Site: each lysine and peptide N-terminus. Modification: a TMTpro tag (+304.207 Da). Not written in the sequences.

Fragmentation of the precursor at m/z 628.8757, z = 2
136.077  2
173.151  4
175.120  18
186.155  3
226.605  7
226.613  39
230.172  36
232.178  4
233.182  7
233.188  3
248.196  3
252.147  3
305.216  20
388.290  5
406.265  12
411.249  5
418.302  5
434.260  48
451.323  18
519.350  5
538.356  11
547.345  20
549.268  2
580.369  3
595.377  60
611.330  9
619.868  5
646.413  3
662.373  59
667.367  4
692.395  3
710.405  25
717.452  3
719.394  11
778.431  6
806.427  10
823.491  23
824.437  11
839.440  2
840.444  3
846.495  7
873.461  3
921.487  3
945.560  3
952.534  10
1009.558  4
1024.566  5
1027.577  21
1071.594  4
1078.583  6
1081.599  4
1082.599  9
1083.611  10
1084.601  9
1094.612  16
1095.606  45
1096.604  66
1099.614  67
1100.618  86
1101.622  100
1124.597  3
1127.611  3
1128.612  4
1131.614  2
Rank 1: LEVAEVHR [0.40] or LVEAEVHR [0.35]
Neutral mass: 1255.737 Da
Fragment assignments for the first candidate: 175.120 is y1, 305.216 is intact tag, 411.249 is y3, 418.302 is b1, 519.350 is a2, 547.345 is b2, 611.330 is y5, 619.868 is p-18(2+), 646.413 is b3, 692.395 is y6-18, 710.405 is y6, 717.452 is b4, 839.440 is y7, 846.495 is b5, 945.560 is b6

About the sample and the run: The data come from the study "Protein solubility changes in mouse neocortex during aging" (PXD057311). The sample was prepared from Mus musculus. Proteins were subjected to digestion with trypsin. Instrument: Orbitrap Exploris 480; fragmentation: HCD.